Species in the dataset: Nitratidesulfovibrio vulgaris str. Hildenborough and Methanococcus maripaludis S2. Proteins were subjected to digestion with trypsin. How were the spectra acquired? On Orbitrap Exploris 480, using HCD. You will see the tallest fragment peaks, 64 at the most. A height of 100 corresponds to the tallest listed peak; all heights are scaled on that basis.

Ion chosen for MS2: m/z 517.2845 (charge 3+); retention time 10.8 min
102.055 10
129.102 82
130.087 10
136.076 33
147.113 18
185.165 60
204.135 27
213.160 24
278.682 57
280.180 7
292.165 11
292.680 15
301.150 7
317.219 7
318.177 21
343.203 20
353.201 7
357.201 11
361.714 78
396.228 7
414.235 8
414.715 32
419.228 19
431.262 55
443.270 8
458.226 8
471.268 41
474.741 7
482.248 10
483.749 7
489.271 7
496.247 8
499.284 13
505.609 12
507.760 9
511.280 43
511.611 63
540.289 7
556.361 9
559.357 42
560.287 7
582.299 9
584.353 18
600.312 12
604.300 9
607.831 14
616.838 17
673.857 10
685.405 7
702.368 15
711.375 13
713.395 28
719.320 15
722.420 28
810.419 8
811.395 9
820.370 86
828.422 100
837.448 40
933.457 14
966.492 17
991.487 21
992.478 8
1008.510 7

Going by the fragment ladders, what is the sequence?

With m/z 517.2845 and charge 3+, the precursor has a neutral mass of 1548.832 Da.

y fragments, read from the C-terminus, starting with one water and one proton (19.018):
y1 147.113: +128.095 = K
y2 204.135: +57.022 = G
y3 318.177: +114.042 = N
y4 431.262: +113.085 = L/I
y5 559.357: +128.095 = K
y6 722.420: +163.063 = Y
y7 837.448: +115.028 = D
y8 966.492: +129.044 = E
From the last y ion to the whole peptide (MH+): 583.35 = a gap that this step does not resolve

Take a proton (1.007) as the start and read the b series from the N-terminus:
b? 471.268: +470.261 = a gap that this step does not resolve
b? 584.353: +113.085 = L/I
b? 713.395: +129.042 = E
b? 828.422: +115.027 = D
b? 991.487: +163.065 = Y

The steps fix [gap 470.261]LEDYKLNGK, where a mass stands for residues that they leave open. L = Leu or Ile.

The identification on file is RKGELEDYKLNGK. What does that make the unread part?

470.261: RKGE, 470.260 by calculation
Peptide mass: 1548.826 Da (calculated).

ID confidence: 0.99
Peak labels:
- 102.055: E immonium
- 129.102: y1-H2O
- 130.087: y1-NH3
- 136.076: Y immonium
- 147.113: y1
- 204.135: y2
- 280.180: y5^2
- 292.165: internal YK
- 292.680: b5^2
- 301.150: y3-NH3
- 318.177: y3
- 353.201: y6-NH3^2
- 357.201: b6^2
- 361.714: y6^2
- 414.235: y4-NH3
- 414.715: b7^2
- 419.228: y7^2
- 431.262: y4
- 443.270: a4
- 471.268: b4
- 474.741: y8-H2O^2
- 483.749: y8^2
- 496.247: b8^2
- 511.280: p-H2O^3
- 511.611: p-NH3^3
- 540.289: y9^2
- 556.361: a5
- 559.357: y5
- 584.353: b5
- 607.831: b10-H2O^2
- 616.838: b10^2
- 673.857: b11^2
- 685.405: a6
- 702.368: b12^2
- 713.395: b6
- 722.420: y6
- 810.419: b7-H2O
- 811.395: b7-NH3
- 828.422: b7
- 837.448: y7
- 966.492: y8
- 991.487: b8
Likely also present: VLTDDAEAAK (2+, m/z 516.77): b2 213.160, y5 489.271, y7 719.320, y8 820.370, y9 933.457